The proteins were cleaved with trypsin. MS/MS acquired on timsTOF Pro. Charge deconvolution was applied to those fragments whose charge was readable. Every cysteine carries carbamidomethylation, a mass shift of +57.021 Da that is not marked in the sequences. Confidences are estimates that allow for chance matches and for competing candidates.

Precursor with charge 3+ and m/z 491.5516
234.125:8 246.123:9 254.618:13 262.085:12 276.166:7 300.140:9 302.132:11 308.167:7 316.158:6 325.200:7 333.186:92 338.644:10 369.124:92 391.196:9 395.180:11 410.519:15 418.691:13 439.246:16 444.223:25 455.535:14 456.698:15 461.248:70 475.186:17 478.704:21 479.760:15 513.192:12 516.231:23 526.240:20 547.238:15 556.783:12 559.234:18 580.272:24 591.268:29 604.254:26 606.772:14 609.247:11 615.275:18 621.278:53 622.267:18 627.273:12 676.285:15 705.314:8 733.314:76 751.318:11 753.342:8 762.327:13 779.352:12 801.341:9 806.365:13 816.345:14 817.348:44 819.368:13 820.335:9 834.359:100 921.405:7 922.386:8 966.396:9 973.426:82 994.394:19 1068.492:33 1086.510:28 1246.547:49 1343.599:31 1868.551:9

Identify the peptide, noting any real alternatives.
EPCLHGGTCQGTR
P(correct): 99%

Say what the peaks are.
m/z 262.085: int. TC
m/z 276.166: y2
m/z 302.132: y5-H2O^2
m/z 316.158: y3-NH3
m/z 333.186: y3
m/z 338.644: b6-H2O^2
m/z 369.124: b3-H2O
m/z 418.691: y8^2
m/z 444.223: y4-NH3
m/z 461.248: y4
m/z 478.704: y9-NH3^2
m/z 604.254: y5-NH3
m/z 621.278: y5
m/z 676.285: b6-H2O
m/z 733.314: b7-H2O
m/z 751.318: b7
m/z 762.327: y7-NH3
m/z 779.352: y7
m/z 834.359: b8-H2O
m/z 973.426: y9
m/z 994.394: b9-H2O
m/z 1068.492: y10-H2O
m/z 1086.510: y10
m/z 1246.547: y11
m/z 1343.599: y12

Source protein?
Basement membrane-specific heparan sulfate proteoglycan core protein (HSPG2, P98160), residues 4151 to 4163.

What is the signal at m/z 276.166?
The signal at m/z 276.166 corresponds to y2, namely the last 2 residues (TR), charge 1+.

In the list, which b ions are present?
b7.

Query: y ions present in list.
y2, y3, y4, y5, y7, y8, y9, y10, y11 and y12.